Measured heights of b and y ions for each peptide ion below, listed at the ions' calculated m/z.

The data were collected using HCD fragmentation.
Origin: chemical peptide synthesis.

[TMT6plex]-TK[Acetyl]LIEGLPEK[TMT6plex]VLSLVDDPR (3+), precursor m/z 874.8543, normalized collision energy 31
175.12	0.03 <y1>
272.17	1.00 <y2>
331.22	0.01 <b1>
387.20	0.01 <y3>
501.32	0.02 <b2>
614.41	0.03 <b3>
727.49	0.02 <b4>
798.96	0.02 <y12 2+>
805.50	0.03 <b10 2+>
855.03	0.04 <b11 2+>
856.53	0.03 <b5>
911.58	0.04 <b12 2+>
913.56	0.02 <b6>
955.09	0.03 <b13 2+>
1011.63	0.02 <b14 2+>
1026.64	0.04 <b7>
1061.17	0.03 <b15 2+>
1118.68	0.05 <b16 2+>
1176.20	0.63 <b17 2+>

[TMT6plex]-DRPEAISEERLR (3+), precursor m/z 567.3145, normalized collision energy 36
175.12	1.00 <y1>
222.66	0.25 <y3 2+>
251.15	0.24 <b2 2+>
287.18	0.55 <y4 2+>
288.20	0.25 <y2>
345.20	0.36 <b1>
364.20	0.56 <b4 2+>
395.21	0.05 <y6 2+>
399.72	0.25 <b5 2+>
444.30	0.20 <y3>
456.26	0.22 <b6 2+>
487.27	0.27 <y8 2+>
499.78	0.16 <b7 2+>
501.30	0.20 <b2>
564.30	0.62 <b8 2+>
600.32	0.45 <y10 2+>
628.82	0.45 <b9 2+>
678.37	0.38 <y11 2+>
702.39	0.07 <y5>
706.87	0.31 <b10 2+>
727.39	0.25 <b4>
763.41	0.62 <b11 2+>
789.42	0.11 <y6>
798.43	0.07 <b5>
902.51	0.05 <y7>
973.54	0.07 <y8>
1127.59	0.11 <b8>

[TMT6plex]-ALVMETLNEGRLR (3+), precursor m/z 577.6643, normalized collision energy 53
175.12	0.34 <y1>
251.17	0.06 <y4 2+>
288.20	0.12 <y2>
301.21	0.80 <b1>
414.29	1.00 <b2>
501.33	0.02 <y4>
513.36	0.59 <b3>
644.40	0.14 <b4>
744.41	0.01 <y6>
773.44	0.06 <b5>

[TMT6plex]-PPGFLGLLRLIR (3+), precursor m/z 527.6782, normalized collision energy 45
175.12	0.94 <y1>
288.20	0.11 <y2>
327.22	0.08 <b1>
335.74	0.04 <y5 2+>
401.29	0.22 <y3>
420.79	0.03 <y7 2+>
424.28	0.05 <b2>
477.33	0.04 <y8 2+>
481.30	1.00 <b3>
579.38	0.06 <y10 2+>
590.87	0.11 <b9 2+>
627.91	0.34 <y11 2+>
628.37	0.77 <b4>
741.45	0.12 <b5>
840.58	0.10 <y7>
953.66	0.03 <y8>
1100.73	0.08 <y9>
1157.75	0.05 <y10>
1254.80	0.33 <y11>

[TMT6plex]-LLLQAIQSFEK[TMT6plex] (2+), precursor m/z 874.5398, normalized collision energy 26
343.25	0.78 <b1>
376.28	0.73 <y1>
456.34	0.89 <b2>
505.32	0.32 <y2>
569.42	1.00 <b3>
590.33	0.02 <y8 2+>
652.39	0.29 <y3>
697.48	0.83 <b4>
703.42	0.04 <y10 2+>
739.42	0.64 <y4>
768.52	0.77 <b5>
867.48	0.92 <y5>
881.60	0.77 <b6>
980.56	0.63 <y6>
1009.66	0.48 <b7>
1051.60	0.68 <y7>
1096.69	0.17 <b8>
1179.66	0.68 <y8>
1243.76	0.06 <b9>
1292.74	0.46 <y9>
1372.80	0.33 <b10>
1405.83	0.40 <y10>